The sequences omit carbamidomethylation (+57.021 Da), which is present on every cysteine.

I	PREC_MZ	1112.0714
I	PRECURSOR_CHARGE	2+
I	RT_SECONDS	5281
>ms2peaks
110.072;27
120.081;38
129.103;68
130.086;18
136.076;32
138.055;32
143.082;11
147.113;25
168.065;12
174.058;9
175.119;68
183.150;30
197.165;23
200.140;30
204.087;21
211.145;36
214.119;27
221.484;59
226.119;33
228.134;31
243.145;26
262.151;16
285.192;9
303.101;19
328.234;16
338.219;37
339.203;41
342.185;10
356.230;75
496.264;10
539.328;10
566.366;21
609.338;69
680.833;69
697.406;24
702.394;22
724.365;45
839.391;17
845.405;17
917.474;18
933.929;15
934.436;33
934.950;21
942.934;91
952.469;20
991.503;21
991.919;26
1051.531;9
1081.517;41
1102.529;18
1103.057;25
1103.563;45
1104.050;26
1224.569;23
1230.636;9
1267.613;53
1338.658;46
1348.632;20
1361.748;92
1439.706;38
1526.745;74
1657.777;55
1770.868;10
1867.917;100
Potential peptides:
1) KNLPIMSTASVEIDDALYSR (confident, 99%)
Matched intensity: 55%
Protein: Ubiquitin-like modifier-activating enzyme 6 (UBA6, A0AVT1)
Protein positions: 27-46
Protein's organism: Homo sapiens
Order not fixed by the main ion series: K1-N2, S10-V11, A16-Y18
Interpreted peaks:
mz,ion
136.076,Y immonium
175.119,y1
183.150,int(LP-CO)
200.140,int(NL-CO)
211.145,int(LP)
226.119,b2-NH3
228.134,int(NL)
243.145,b2
262.151,y2
328.234,a3
338.219,b3-H2O
339.203,b3-NH3
342.185,int(PIM)
356.230,b3
566.366,b5
609.338,y5
697.406,b6
724.365,y6
839.391,y7
952.469,y8
1081.517,y9
1103.057,precursor-H2O^2
1103.563,precursor-NH3^2
1267.613,y11
1338.658,y12
1439.706,y13
1526.745,y14
1657.777,y15
1770.868,y16
1867.917,y17

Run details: The biological material was derived from Homo sapiens. Sample details: material: bladder tissue; method: LC-MS/MS, Q Exactive HF. Fragmentation = HCD.